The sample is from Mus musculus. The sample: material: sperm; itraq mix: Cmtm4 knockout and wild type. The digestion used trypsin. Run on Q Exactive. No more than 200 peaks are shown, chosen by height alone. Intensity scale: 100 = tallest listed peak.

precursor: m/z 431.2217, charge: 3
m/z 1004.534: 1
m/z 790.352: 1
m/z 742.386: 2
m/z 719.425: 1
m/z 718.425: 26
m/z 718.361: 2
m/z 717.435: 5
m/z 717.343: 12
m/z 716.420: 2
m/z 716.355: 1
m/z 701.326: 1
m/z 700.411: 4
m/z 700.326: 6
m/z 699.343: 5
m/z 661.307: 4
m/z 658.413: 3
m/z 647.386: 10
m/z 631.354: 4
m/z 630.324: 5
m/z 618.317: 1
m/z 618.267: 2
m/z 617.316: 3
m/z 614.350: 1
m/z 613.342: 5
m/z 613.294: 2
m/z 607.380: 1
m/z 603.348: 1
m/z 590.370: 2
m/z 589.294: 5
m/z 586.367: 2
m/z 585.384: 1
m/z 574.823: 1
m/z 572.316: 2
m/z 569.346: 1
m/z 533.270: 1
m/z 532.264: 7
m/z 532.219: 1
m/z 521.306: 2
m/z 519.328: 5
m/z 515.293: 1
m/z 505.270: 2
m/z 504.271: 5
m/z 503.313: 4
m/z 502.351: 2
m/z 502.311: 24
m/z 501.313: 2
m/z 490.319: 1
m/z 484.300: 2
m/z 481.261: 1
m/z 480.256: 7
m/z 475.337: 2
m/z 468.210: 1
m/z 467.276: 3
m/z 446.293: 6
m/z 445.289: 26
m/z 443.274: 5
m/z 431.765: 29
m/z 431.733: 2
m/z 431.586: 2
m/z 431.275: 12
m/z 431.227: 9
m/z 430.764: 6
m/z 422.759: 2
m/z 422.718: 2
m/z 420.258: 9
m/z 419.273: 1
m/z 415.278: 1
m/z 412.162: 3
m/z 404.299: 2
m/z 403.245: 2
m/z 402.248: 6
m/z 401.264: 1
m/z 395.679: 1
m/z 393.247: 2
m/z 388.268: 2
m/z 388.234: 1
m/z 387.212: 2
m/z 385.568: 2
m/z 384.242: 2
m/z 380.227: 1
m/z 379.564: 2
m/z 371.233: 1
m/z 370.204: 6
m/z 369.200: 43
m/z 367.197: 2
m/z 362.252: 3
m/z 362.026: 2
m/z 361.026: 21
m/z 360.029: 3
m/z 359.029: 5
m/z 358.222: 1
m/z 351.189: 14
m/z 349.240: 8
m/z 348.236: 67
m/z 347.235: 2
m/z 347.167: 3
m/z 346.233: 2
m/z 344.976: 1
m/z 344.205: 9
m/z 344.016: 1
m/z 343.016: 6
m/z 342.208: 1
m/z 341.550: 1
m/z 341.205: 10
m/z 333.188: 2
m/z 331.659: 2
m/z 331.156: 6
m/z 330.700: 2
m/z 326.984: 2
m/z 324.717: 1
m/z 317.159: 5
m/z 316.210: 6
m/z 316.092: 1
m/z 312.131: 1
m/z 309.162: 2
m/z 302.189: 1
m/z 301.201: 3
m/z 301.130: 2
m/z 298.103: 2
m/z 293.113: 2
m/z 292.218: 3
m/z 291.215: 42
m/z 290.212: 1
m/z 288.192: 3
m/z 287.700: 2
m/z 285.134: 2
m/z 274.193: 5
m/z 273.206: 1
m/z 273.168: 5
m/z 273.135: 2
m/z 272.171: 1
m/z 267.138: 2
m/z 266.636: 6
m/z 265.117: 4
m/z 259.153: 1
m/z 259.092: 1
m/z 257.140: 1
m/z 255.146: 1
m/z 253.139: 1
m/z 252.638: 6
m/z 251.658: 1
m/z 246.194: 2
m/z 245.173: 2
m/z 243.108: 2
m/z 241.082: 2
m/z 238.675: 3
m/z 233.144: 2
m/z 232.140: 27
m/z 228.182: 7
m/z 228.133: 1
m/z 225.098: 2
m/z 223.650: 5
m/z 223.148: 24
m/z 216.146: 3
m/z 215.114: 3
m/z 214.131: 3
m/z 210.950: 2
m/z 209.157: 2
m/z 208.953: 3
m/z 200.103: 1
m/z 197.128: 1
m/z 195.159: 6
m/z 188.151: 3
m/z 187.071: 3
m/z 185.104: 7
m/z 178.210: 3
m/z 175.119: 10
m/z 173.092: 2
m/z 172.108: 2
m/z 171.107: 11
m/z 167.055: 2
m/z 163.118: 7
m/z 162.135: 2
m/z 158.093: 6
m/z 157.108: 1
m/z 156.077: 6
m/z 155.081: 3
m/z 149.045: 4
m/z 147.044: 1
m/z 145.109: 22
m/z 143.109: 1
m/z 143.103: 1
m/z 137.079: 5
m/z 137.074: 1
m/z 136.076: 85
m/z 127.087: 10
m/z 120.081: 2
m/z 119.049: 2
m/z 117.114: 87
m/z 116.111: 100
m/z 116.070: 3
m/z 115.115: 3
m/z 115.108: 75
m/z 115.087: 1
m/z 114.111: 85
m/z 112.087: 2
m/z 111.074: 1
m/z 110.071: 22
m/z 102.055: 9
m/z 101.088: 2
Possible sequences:
#1 (itraq4)-SHYEEGPGK(itraq4) 99%
PTMs: an iTRAQ 4-plex tag on the N-terminus and an iTRAQ 4-plex tag on K9 | Error: -1.2 ppm | Explained intensity: 65% | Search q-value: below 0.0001 | Taxon: Mus musculus | Neutral mass: 1290.643 Da | Residues whose order the peaks leave open: none
What each peak is: Imm-E at 102.055; Imm-H at 110.071; Imm-H M+1 at 111.074; reporter ion at 114.111; reporter ion at 115.108; reporter ion at 115.115; reporter ion at 116.111; reporter ion at 117.114; int(GP-CO) at 127.087; Imm-Y at 136.076; Imm-Y M+1 at 137.079; whole tag at 145.109; int(GP) at 155.081; b2²⁺ at 185.104; int(EG) at 187.071; y3²⁺ at 223.148; y3²⁺ M+1 at 223.650; b1 at 232.140; b1 M+1 at 233.144; int(EE-H2O) at 241.082; y4²⁺ at 251.658; int(EE) at 259.092; int(YE-CO) at 265.117; b3²⁺ at 266.636; b3²⁺ M+1 at 267.138; int(HY-CO) at 273.135; y1-H2O at 273.206; y1 at 291.215; y1 M+1 at 292.218; int(YE) at 293.113; int(HY) at 301.130; b4²⁺ at 331.156; b4²⁺ M+1 at 331.659; a2 at 341.205; a2 M+1 at 342.208; y2 at 348.236; y2 M+1 at 349.240; b2-H2O at 351.189; b2 at 369.200; b2 M+1 at 370.204; b5²⁺ at 395.679; y3 at 445.289; y3 M+1 at 446.293; y4-H2O at 484.300; y4 at 502.311; y4 M+1 at 503.313; a3 at 504.271; a3 M+1 at 505.270; b3 at 532.264; b3 M+1 at 533.270; y5-H2O at 613.342; y5-H2O M+1 at 614.350; y5 at 631.354; b4 at 661.307; y6-H2O at 742.386; b5 at 790.352